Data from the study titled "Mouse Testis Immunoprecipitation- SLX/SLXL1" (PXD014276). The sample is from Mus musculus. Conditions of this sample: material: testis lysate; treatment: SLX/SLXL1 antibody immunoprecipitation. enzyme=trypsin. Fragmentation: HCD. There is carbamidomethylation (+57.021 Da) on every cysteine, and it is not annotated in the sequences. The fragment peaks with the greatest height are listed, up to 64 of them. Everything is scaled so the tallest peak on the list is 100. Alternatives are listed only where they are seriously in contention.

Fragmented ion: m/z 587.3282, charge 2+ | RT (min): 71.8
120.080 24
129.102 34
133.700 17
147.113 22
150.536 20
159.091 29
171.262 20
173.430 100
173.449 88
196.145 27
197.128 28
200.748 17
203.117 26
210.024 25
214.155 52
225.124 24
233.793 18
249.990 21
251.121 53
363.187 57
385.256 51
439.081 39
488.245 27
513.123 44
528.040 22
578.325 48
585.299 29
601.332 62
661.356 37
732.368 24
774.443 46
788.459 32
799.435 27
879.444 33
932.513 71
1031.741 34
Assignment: QLSALQAVSEK
Confidence: 0.99
Could also be: none close
Mods: none; Calculated monoisotopic mass: 1172.6401 Da; Intensity explained: 29%
Assigned peaks: 129.10: y1-H2O+, 147.11: y1+, 214.16: a2+, 225.12: b2-NH3+, 363.19: y3+, 578.33: parent-H2O++, 661.36: y6+, 774.44: y7+, 932.51: y9+